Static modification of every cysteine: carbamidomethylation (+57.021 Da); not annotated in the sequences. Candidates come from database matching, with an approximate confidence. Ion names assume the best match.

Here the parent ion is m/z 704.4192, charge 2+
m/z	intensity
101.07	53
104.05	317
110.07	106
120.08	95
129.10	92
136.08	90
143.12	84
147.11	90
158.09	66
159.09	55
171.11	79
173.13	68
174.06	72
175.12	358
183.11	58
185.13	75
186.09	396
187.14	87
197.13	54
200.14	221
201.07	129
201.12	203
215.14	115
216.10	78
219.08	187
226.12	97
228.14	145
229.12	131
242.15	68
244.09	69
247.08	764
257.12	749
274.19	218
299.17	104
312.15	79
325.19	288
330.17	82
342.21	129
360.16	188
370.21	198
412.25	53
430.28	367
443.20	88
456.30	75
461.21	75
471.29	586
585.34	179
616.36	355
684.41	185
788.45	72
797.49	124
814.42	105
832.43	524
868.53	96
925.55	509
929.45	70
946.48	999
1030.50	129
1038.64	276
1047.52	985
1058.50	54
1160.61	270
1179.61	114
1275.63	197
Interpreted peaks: 147.11 is y1 +K | 471.29 is y4 +PQV | 585.34 is y5 +N | 684.41 is y6 +V | 797.49 is y7 +I | 868.53 is y8 +A | 925.55 is y9 +G | 1038.64 is y10 +L | 186.09 is b2 +AN | 257.12 is b3 +A | 370.21 is b4 +L | 129.10 is y1-H2O | 158.09 is a2 | 342.21 is a4 | 242.15 is internal-LGA | 299.17 is internal-NAL | 325.19 is internal-PQV | 101.07 is imm Q
Best hit: ANALLGAIVNPQVK
Posterior probability: 99%
Other contenders: none in contention
Modifications: none; Species: Streptomyces rimosus; Residues whose order the peaks leave open: A1-N2, P11-V13

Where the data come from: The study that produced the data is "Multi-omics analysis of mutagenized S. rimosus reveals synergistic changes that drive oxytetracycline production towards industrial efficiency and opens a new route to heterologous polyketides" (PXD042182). The sample is from Streptomyces rimosus subsp. rimosus. Conditions of this sample: material: cells. Cleavage enzyme: trypsin. Note that the instrument was Q Exactive HF. These are deconvoluted peaks, so an ion of higher charge, the precursor included, can appear at its 1+ m/z.